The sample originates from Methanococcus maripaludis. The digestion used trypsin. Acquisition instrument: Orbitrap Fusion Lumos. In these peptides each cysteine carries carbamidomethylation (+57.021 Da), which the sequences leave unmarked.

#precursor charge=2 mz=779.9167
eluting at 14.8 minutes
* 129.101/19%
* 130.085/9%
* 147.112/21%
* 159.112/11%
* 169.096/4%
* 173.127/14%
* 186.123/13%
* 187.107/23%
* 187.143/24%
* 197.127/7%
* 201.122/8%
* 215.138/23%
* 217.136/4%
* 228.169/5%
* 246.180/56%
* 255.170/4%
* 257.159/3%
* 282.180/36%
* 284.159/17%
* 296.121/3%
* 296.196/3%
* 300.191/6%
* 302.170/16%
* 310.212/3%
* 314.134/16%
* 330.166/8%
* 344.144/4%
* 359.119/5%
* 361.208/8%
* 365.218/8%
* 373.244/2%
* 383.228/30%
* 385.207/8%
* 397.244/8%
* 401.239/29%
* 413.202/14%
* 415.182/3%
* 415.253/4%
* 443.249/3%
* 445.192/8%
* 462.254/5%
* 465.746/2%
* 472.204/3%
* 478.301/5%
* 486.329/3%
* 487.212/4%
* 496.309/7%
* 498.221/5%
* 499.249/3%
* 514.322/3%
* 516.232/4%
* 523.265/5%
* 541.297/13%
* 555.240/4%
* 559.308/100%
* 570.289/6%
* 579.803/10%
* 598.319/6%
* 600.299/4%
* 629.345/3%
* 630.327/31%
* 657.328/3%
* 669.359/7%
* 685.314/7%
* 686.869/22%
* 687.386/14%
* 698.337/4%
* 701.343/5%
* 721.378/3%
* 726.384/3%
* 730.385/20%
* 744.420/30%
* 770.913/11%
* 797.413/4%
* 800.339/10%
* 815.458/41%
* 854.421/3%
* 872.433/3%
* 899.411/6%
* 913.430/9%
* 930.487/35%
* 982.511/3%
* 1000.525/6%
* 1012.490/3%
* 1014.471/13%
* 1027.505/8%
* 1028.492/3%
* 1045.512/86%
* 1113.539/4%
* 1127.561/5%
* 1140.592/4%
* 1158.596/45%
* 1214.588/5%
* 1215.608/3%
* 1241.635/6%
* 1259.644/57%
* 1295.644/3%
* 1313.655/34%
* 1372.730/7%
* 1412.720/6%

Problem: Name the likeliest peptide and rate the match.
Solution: VSITLDDAGKPTDVK [high]

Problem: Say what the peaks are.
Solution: 129.101 y1-H2O, 130.085 y1-NH3, 147.112 y1, 159.112 a2, 169.096 b2-H2O, 173.127 int(SI-CO), 186.123 int(GK), 187.107 b2, 187.143 int(IT-CO), 197.127 int(IT-H2O), 201.122 int(SI), 215.138 int(IT), 228.169 y2-H2O, 246.180 y2, 257.159 int(AGK), 282.180 b3-H2O, 284.159 int(SIT-H2O), 296.121 int(PTD-H2O), 300.191 b3, 302.170 int(SIT), 314.134 int(PTD), 330.166 int(TLD), 344.144 int(LDD), 359.119 int(DDAG), 361.208 y3, 373.244 a4, 383.228 b4-H2O, 401.239 b4, 413.202 int(PTDV), 415.182 int(LDDA), 415.253 int(SITL), 443.249 int(ITLD), 445.192 int(TLDD), 462.254 y4, 465.746 y9²⁺, 486.329 a5, 496.309 b5-H2O, 514.322 b5, 523.265 y10²⁺, 541.297 y5-H2O, 559.308 y5, 579.803 y11²⁺, 629.345 b6, 630.327 y12²⁺, 657.328 b13²⁺, 686.869 y13²⁺, 721.378 y14-H2O²⁺, 730.385 y14²⁺, 744.420 y7, 770.913 precursor-H2O²⁺, 815.458 y8, 854.421 b9-H2O, 872.433 b9, 930.487 y9, 982.511 b10-H2O, 1000.525 b10, 1027.505 y10-H2O, 1028.492 y10-NH3, 1045.512 y10, 1140.592 y11-H2O, 1158.596 y11, 1241.635 y12-H2O, 1259.644 y12, 1295.644 b13-H2O, 1313.655 b13, 1372.730 y13, 1412.720 b14

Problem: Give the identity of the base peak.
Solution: m/z 559.308 corresponds to y5, i.e. the last 5 residues (PTDVK), charge 1+.